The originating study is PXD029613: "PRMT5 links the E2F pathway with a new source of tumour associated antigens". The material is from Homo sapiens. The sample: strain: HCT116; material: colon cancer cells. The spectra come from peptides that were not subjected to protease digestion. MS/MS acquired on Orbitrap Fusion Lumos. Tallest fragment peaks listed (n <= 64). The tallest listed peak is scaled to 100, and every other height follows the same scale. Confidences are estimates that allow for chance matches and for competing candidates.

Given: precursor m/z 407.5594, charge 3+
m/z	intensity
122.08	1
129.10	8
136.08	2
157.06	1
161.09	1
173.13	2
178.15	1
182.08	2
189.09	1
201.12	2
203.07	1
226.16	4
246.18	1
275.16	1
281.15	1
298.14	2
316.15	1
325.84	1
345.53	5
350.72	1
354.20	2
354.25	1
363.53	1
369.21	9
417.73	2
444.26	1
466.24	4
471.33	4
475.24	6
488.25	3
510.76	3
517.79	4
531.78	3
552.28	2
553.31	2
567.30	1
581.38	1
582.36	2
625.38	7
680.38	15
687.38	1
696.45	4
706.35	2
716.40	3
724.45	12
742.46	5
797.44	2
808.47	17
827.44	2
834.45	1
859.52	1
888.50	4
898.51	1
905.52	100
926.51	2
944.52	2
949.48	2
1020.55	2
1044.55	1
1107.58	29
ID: LSDPKKRDVY
Confidence: 0.99
Mods: none
Elemental formula: C54H89N15O17
Calculated monoisotopic mass: 1219.6561 Da
Precursor mass error: +0.2 ppm
Explained intensity: 68%
Bonds covered: 8 of 9
Protein match: DnaJ homolog subfamily A member 4 (DNAJA4, Q8WW22)
Protein positions: 55-64
Species: Homo sapiens
Observed mass: 1219.656 Da
Labelled peaks: y7 905.52 | y9 1107.58 | y6 808.47 | y5 680.38 | int(PKKRDV) 724.45 | int(PKKRD) 625.38 | int(PK) 226.16 | y7-NH3 888.50 | y1 182.08 | imm Y 136.08 | b3-H2O 298.14 | y4 552.28 | y8 1020.55 | a2 173.13 | b2 201.12 | int(SD) 203.07 | int(PKK) 354.25 | y7-H2O^2 444.26 | y2 281.15 | b3 316.15